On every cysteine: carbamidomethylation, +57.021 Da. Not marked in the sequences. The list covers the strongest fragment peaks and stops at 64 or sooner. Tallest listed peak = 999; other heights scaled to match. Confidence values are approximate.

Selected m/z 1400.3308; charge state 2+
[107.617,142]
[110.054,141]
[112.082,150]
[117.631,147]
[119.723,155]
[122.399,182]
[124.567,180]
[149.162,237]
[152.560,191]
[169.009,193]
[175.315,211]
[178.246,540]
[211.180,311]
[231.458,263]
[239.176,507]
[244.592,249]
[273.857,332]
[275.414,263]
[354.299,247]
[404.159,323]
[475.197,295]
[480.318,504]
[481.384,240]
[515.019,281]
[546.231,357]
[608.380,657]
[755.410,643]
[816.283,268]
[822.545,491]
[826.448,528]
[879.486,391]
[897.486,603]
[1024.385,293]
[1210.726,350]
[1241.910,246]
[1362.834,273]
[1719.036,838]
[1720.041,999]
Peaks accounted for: 822.545 y8, 1719.036 y18, 239.176 b2 +[+26.0157]-VI, 480.318 b5 +IAG, 608.380 b7 +AG, 755.410 b8 +M[+15.9949], 826.448 b9 +A, 897.486 b10 +A, 211.180 a2, 1720.041 y18 13C
Best candidate: [+26.0157]-VIIAGAGM[+15.9949]AAALPGVIAASTSLPVIGVPIK [uncertain]
Neutral mass: 2798.647 Da

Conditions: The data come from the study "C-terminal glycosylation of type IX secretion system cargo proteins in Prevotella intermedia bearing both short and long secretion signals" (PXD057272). Sample organism: Prevotella intermedia ATCC 25611 = DSM 20706. The sample: strain: ATCC 25611; medium: brain-heart infusion and tryptic soy broth with hemin, vitamin K and cysteine; time: 24 h growth. Proteins were cut into peptides with trypsin. Note that the instrument was Orbitrap Fusion Lumos.